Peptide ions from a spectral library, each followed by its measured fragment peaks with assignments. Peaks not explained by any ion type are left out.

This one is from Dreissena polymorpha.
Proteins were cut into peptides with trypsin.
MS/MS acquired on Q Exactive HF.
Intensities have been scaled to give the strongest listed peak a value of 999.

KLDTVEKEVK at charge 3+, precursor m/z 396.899
```text
[84.05,137] = imm(E-H2O)
[84.08,999] = imm(K-NH3)
[86.10,714] = imm(L/I)
[102.06,113] = imm(E)
[129.10,768] = y1-H2O
[130.09,198] = y1-NH3
[147.11,264] = y1
[246.18,64] = y2
[357.21,105] = b3
[375.22,128] = y3
[472.25,135] = b8++
[632.36,45] = y5
```
Confidence in the match: 0.98